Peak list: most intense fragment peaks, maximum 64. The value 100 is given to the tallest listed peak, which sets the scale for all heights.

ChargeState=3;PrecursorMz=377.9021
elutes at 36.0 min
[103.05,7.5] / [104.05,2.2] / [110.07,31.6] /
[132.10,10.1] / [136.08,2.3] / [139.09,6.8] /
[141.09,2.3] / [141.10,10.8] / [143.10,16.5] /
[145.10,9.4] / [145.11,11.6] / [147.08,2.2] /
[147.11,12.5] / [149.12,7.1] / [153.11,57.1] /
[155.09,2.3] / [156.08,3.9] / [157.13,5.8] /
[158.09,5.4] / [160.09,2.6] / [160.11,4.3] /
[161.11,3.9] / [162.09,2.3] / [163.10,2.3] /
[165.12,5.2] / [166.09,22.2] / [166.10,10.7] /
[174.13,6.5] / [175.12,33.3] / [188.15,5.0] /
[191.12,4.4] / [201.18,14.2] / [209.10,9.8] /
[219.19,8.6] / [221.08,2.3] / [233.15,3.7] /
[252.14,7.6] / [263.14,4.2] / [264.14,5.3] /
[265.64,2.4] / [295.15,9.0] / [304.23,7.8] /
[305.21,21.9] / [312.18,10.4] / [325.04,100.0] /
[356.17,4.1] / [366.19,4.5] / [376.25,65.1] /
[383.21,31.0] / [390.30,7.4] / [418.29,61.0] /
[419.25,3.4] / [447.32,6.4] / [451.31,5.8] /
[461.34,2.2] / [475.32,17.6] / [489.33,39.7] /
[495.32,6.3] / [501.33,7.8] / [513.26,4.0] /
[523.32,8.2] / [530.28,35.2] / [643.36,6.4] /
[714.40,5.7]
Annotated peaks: {"y1": 175.12, "y2": 312.18, "y3": 383.21, "y4": 530.28, "y4²⁺": 265.64, "y5": 643.36, "y6": 714.40, "b1": 418.29, "b2": 489.33, "y1-NH3": 158.09, "y2-NH3": 295.15, "y3-NH3": 366.19, "y4-NH3": 513.26, "a1": 390.30, "a2": 461.34, "internal FAH": 356.17, "immonium H": 110.07}
Interpretation: [iTRAQ8plex]-LALFAHR, probability 0.99
PTMs: an iTRAQ 8-plex tag on the N-terminus | Monoisotopic mass: 1130.6867 Da | Precursor error: -2.0 ppm | Share of listed intensity explained: 35% | Backbone bonds with an ion: 6 of 6 | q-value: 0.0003 | Stretches of unproven order: none

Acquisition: The digestion used trypsin. Tandem mass spectra were obtained on Q Exactive.